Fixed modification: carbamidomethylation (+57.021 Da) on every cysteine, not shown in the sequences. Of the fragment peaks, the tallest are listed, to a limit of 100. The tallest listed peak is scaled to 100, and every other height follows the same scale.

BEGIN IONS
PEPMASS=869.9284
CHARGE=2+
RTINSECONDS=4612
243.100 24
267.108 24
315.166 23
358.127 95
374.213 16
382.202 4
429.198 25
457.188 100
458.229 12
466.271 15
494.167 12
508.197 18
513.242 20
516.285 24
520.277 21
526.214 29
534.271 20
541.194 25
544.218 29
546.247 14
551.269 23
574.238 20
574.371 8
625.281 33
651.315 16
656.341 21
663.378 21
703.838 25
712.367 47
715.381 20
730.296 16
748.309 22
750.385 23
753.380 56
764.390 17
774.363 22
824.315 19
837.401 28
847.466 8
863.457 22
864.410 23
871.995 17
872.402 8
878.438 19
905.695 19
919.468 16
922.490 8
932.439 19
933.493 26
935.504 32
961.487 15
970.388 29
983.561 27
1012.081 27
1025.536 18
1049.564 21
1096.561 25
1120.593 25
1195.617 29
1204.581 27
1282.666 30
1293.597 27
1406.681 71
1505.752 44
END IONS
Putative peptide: [Acetyl]-AEDVSVAEAIHEIVASG (confidence 0.90)
Chemical formula: C74H119N19O29; Calculated monoisotopic mass: 1737.8421 Da; Precursor error: +0.1 ppm; Explained intensity: 47%; Backbone bonds with an ion: 10 of 16; Source protein: Coatomer subunit gamma (At4g34450, Q0WW26); Taxon: Arabidopsis thaliana; Residues the ladder does not order: A1-E2, E8-I10, H11-E12, A15-G17
Explained peaks: 243.100 (b2), 267.108 (internal HE), 315.166 (y4-H2O), 358.127 (b3), 429.198 (a4), 457.188 (b4), 526.214 (b5-H2O), 544.218 (b5), 625.281 (b6-H2O), 703.838 (b13(2+)), 712.367 (y7), 753.380 (b14(2+)), 1025.536 (y10), 1096.561 (y11), 1195.617 (y12), 1282.666 (y13), 1293.597 (b12), 1406.681 (b13), 1505.752 (b14)

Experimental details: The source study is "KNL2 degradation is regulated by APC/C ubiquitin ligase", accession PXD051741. The sample was prepared from Arabidopsis thaliana. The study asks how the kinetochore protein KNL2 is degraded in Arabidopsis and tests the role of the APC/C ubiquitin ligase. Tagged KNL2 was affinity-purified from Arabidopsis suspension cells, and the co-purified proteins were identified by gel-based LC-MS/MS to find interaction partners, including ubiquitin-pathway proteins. Recorded for this sample: extract: IgG bead affinity purification, in-gel tryptic digest. Proteolysis was carried out with trypsin. Acquired on maXis.